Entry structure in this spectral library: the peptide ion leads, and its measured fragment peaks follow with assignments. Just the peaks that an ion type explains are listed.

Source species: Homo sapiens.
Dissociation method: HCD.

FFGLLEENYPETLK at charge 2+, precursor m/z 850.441
(1405.726, 22) y12
(1235.630, 100) y10
(1122.543, 71) y9
(993.502, 47) y8
(864.455, 18) y7
(587.343, 77) y5
(465.250, 15) b4
(361.246, 14) y3
(352.169, 78) b3
(318.183, 13) internal-FGL
(295.145, 19) b2
(267.151, 64) a2
(120.082, 43) imm F
Confidence in the match: 0.99

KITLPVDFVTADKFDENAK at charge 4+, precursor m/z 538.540
(1138.541, 19) y10
(1037.493, 13) y9
(966.454, 19) y8
(914.538, 14) b8
(851.428, 17) y7
(767.468, 41) b7
(750.356, 27) y13^2
(741.842, 4) y13-NH3^2
(741.350, 5) y13-H2O^2
(723.332, 36) y6
(692.842, 12) y12^2
(652.443, 7) b6
(619.308, 28) y11^2
(610.304, 5) y11-H2O^2
(576.263, 15) y5
(569.774, 79) y10^2
(560.768, 6) y10-H2O^2
(553.373, 23) b5
(519.250, 16) y9^2
(483.730, 11) y8^2
(461.237, 15) y4
(459.223, 6) internal-PVDF
(456.319, 98) b4
(443.227, 5) y4-H2O
(439.292, 5) b4-NH3
(438.309, 7) b4-H2O
(428.325, 17) a4
(426.216, 8) y7^2
(362.171, 7) y6^2
(332.194, 8) y3
(315.166, 5) y3-NH3
(312.156, 28) internal-PVD
(288.120, 6) internal-TAD
(277.189, 10) b5^2
(263.103, 30) internal-DF
(247.145, 7) internal-FV
(244.130, 10) internal-DK
(242.188, 6) b2
(235.108, 33) internal-DF-CO
(219.150, 20) internal-FV-CO
(218.150, 9) y2
(215.139, 4) internal-IT
(214.192, 4) a2
(201.124, 10) y2-NH3
(197.129, 8) internal-PV
(187.145, 7) internal-IT-CO
(173.092, 7) internal-TA
(169.134, 12) internal-PV-CO
(147.113, 20) y1
(145.098, 16) internal-TA-CO
(130.087, 14) y1-NH3
(129.103, 59) y1-H2O
(120.081, 100) imm F
Confidence in the match: 0.99

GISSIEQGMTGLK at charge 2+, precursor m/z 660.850
(1150.576, 22) y11
(976.523, 27) y9
(863.433, 86) y8
(845.424, 24) y8-H2O
(734.390, 27) y7
(717.367, 48) y7-NH3
(716.379, 12) y7-H2O
(606.332, 65) y6
(549.308, 5) y5
(418.268, 41) y4
(327.169, 24) b4-H2O
(317.220, 24) y3
(260.199, 4) y2
(258.147, 11) b3
(243.136, 9) internal-IE
(240.136, 13) b3-H2O
(215.141, 4) internal-IE-CO
(201.125, 5) internal-IS
(183.115, 4) internal-IS-H2O
(173.130, 11) internal-IS-CO
(171.114, 41) b2
(147.114, 19) y1
(143.119, 100) a2
(130.087, 12) y1-NH3
(129.103, 16) y1-H2O
Confidence in the match: 0.99